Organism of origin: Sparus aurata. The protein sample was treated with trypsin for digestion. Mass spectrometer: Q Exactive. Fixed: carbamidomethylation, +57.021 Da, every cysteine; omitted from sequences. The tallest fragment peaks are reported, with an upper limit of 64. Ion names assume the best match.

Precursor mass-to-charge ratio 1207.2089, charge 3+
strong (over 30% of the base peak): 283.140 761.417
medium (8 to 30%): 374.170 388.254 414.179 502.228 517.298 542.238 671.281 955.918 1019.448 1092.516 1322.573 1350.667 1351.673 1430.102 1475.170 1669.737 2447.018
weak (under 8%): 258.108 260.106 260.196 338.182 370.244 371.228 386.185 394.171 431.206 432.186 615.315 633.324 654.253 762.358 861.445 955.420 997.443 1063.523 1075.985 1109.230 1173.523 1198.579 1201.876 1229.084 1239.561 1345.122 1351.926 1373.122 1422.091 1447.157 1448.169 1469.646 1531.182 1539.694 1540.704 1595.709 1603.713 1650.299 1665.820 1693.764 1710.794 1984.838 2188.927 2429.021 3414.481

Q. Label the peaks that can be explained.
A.
  258.11 int. QE
  260.11 int. QM
  260.20 y2
  283.14 b3
  370.24 y3-H2O
  371.23 y3-NH3
  374.17 int. PFE
  386.19 a4
  388.25 y3
  414.18 b4
  502.23 int. PFEQ
  517.30 y4
  542.24 b5
  615.32 int. PFEQL
  654.25 b6-NH3
  671.28 b6
  761.42 y6
  955.42 b17++
  1019.45 b18++
  1075.99 b19++
  1092.52 y9
  1229.08 y20++
  1322.57 y11
  1373.12 y23++
  1430.10 b25++
  1469.65 y12
  1475.17 y25++
  1531.18 y26-NH3++
  1539.69 y26++
  1603.71 y27++
  1693.76 y14-NH3
  1710.79 y14

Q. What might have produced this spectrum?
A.
1. PGQMQEGFGCAITNRFDQLFDDESDPFEQLK | very strong

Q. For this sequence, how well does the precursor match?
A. Since the calculated m/z is 1207.2083, the error works out to +0.5 ppm.

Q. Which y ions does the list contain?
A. y2, y3, y4, y6, y9, y11, y12, y14, y20, y23, y25, y26 and y27.